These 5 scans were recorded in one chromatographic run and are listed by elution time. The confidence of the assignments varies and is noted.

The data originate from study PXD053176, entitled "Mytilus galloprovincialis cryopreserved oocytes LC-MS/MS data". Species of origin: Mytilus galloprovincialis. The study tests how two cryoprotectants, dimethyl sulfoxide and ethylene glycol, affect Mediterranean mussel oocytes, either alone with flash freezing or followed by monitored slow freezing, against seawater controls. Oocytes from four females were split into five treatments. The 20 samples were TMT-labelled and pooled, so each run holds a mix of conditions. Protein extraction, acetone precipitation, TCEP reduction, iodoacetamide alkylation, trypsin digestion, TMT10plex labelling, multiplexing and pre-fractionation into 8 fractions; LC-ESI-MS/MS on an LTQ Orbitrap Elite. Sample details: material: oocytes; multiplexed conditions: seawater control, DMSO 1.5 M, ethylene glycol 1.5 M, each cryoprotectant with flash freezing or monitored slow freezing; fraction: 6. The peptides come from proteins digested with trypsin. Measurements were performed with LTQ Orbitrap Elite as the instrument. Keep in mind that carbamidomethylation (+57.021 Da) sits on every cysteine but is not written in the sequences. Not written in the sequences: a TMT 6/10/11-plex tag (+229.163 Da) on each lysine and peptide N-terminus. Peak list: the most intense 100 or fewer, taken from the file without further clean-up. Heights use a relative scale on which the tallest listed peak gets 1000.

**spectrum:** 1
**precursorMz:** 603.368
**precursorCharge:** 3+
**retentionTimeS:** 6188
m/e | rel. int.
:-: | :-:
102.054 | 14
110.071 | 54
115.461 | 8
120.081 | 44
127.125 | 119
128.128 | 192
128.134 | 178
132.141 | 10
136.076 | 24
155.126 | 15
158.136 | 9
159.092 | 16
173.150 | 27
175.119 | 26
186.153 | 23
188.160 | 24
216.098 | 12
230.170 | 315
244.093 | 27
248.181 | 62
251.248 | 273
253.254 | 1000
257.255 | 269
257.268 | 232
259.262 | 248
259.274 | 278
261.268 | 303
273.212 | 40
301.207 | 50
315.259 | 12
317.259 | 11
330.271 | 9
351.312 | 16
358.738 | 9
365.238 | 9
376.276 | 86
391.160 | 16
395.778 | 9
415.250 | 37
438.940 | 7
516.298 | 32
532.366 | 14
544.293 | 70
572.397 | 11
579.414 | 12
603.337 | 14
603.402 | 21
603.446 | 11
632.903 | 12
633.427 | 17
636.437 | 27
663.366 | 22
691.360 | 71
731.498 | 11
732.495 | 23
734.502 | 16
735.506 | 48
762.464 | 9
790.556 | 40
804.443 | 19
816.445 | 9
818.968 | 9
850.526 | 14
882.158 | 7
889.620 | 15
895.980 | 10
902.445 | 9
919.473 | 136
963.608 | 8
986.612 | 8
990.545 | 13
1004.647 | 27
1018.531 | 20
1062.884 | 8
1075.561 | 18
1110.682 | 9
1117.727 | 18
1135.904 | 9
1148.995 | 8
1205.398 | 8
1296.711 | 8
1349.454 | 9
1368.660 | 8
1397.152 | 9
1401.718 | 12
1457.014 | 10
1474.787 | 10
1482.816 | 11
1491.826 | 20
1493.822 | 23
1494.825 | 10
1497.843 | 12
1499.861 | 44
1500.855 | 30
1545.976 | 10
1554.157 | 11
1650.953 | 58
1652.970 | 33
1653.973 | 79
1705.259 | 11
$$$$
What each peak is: [(376.276, "y1"), (790.556, "y3"), (395.778, "y3(2+)"), (889.620, "y4"), (1004.647, "y5"), (1117.727, "y6"), (632.903, "y7(2+)"), (301.207, "b1"), (415.250, "b2"), (544.293, "b3"), (691.360, "b4"), (804.443, "b5"), (919.473, "b6"), (1018.531, "b7"), (1075.561, "b8"), (902.445, "b6-NH3"), (273.212, "a1"), (516.298, "a3"), (663.366, "a4"), (990.545, "a7"), (102.054, "imm(E)"), (120.081, "imm(F)"), (230.170, "intact tag"), (127.125, "reporter"), (128.128, "reporter"), (128.134, "reporter")]
Proposed peptides: {"ANEFIDVGKK": "confident, 99%"}
Modifications: only the fixed ones
Monoisotopic mass: 1807.0812 Da
Explained intensity: 30%
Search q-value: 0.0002
Stretches of unproven order: none

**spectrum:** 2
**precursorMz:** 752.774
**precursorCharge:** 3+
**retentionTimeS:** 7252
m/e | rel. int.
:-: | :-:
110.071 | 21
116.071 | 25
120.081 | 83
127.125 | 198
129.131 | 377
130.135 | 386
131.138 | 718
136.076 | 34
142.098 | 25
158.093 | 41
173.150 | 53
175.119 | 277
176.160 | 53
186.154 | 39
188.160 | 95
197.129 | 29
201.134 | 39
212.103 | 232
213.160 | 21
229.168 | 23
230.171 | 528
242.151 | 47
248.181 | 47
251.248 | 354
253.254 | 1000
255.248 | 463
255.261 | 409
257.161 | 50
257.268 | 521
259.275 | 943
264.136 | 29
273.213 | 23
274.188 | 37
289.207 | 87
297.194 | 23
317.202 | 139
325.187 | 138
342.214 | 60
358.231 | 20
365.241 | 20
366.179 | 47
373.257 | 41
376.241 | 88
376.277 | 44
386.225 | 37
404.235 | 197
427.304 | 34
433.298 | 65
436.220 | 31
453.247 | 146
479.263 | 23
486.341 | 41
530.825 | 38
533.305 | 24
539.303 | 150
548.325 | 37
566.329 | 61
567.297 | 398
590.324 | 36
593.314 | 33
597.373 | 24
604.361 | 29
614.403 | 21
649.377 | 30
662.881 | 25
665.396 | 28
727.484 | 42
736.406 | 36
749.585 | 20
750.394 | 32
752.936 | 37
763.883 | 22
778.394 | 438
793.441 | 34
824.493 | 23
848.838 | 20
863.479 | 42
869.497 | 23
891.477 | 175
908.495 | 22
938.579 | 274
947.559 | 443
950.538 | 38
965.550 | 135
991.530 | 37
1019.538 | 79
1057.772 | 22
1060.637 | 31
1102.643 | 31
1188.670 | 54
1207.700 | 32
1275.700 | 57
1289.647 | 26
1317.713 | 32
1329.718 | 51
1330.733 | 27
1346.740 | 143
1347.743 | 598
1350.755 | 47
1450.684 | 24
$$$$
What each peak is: [(376.277, "y1"), (433.298, "y2"), (548.325, "y3"), (649.377, "y4"), (325.187, "y4(2+)"), (736.406, "y5"), (950.538, "y7"), (373.257, "b3(2+)"), (947.559, "b5"), (1060.637, "b6"), (530.825, "b6(2+)"), (1207.700, "b7"), (604.361, "b7(2+)"), (590.324, "y9-NH3(2+)"), (727.484, "b3-H2O"), (120.081, "imm(F)"), (230.171, "intact tag"), (127.125, "reporter"), (129.131, "reporter"), (130.135, "reporter"), (131.138, "reporter")]
Proposed peptides: {"KTGSDLFVLTSTDGK": "probable, 90%"}
Modifications: only the fixed ones
Monoisotopic mass: 2255.2981 Da
Explained intensity: 27%
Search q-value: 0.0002
Stretches of unproven order: K1-G3, S4-D5, L9-T10

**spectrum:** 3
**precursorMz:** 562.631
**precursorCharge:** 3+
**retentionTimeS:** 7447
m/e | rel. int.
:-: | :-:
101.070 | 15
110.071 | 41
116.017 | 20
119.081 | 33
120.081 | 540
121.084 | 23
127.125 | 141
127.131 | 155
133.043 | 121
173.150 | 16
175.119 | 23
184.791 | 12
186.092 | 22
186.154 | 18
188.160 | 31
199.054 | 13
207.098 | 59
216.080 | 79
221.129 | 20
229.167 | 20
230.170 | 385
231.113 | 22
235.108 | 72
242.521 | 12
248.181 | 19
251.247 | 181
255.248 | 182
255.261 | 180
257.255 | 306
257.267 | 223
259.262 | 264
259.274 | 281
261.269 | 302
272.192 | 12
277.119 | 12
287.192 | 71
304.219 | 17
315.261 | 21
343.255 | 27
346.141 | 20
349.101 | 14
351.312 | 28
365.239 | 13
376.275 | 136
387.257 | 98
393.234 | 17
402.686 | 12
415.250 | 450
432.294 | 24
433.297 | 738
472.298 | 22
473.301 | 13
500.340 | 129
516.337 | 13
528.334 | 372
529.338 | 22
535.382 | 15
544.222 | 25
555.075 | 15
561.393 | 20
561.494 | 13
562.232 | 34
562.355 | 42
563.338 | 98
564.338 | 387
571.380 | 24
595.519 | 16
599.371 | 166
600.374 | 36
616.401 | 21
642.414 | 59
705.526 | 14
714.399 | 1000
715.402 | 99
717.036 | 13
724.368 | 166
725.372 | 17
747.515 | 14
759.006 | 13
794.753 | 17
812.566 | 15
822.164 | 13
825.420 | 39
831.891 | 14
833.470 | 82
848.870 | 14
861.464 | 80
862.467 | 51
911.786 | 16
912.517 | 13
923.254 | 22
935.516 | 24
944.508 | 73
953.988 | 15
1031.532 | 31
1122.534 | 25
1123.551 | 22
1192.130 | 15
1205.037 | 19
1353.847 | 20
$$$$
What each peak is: [(376.275, "y1"), (433.297, "y2"), (564.338, "y3"), (724.368, "y4"), (825.420, "y5"), (287.192, "b1"), (415.250, "b2"), (528.334, "b3"), (599.371, "b4"), (714.399, "b5"), (861.464, "b6"), (944.508, "b7-H2O"), (387.257, "a2"), (500.340, "a3"), (571.380, "a4"), (833.470, "a6"), (349.101, "int. CMG"), (101.070, "imm(Q)"), (120.081, "imm(F)"), (133.043, "imm(C(cam))"), (230.170, "intact tag"), (127.125, "reporter"), (127.131, "reporter"), (121.084, "imm(F) iso1"), (529.338, "b3 iso1"), (600.374, "b4 iso1"), (715.402, "b5 iso1"), (725.372, "y4 iso1"), (862.467, "b6 iso1")]
Proposed peptides: {"GQLADFTCMGK": "confident, 99%"}
Modifications: only the fixed ones
Monoisotopic mass: 1684.8682 Da
Explained intensity: 62%
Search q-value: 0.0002
Stretches of unproven order: none

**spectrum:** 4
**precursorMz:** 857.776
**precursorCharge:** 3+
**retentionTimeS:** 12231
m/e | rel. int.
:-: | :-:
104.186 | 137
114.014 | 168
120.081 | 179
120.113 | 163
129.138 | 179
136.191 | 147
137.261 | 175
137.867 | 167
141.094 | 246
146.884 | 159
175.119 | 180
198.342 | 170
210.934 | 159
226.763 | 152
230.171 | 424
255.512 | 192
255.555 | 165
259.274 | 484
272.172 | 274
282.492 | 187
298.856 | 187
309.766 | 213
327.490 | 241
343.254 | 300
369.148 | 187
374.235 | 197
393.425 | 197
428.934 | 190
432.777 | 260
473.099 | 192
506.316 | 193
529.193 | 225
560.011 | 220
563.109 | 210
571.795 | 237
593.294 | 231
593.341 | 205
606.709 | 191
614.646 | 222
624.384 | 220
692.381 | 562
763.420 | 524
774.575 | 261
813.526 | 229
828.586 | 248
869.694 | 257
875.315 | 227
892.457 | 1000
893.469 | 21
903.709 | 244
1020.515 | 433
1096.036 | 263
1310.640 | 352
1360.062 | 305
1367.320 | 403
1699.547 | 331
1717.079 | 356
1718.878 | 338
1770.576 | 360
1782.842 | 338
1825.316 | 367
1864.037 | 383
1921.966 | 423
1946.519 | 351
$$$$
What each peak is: [(175.119, "y1"), (1310.640, "y10"), (343.254, "b1"), (506.316, "b2"), (692.381, "b4"), (763.420, "b5"), (892.457, "b6"), (1020.515, "b7"), (120.081, "imm(F)"), (230.171, "intact tag"), (129.138, "reporter")]
Proposed peptides: {"IYGEAEQIQPTQLFESWFR": "probable, 90%"}
Modifications: only the fixed ones
Monoisotopic mass: 2570.3008 Da
Explained intensity: 25%
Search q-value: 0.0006
Stretches of unproven order: G3-E4, I8-Q9, P10-F18

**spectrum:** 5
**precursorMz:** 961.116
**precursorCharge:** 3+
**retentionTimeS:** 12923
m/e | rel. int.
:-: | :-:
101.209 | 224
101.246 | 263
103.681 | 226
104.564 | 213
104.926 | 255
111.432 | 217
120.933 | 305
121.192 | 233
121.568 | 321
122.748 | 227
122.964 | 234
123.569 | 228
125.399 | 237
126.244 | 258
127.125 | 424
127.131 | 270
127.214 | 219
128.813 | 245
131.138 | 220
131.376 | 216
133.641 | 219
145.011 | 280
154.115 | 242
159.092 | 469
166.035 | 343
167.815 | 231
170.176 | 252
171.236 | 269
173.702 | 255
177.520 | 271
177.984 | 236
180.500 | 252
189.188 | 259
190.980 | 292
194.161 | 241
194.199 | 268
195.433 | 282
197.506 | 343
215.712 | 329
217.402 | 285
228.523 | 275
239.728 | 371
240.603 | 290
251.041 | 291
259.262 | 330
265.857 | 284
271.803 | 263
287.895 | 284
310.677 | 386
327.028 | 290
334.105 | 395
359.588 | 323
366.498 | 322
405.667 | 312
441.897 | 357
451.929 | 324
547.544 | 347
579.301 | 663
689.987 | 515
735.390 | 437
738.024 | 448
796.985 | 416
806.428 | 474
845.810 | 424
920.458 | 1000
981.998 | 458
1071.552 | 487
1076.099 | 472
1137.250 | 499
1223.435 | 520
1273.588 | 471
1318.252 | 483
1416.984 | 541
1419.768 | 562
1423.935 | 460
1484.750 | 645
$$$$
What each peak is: [(579.301, "b3"), (735.390, "b5"), (806.428, "b6"), (920.458, "b7"), (159.092, "imm(W)"), (127.125, "reporter"), (127.131, "reporter"), (131.138, "reporter")]
Proposed peptides: {"SFDVGANPYTWFTMDTLEDTWR": "possible, 60%", "other": "possible, 40%"}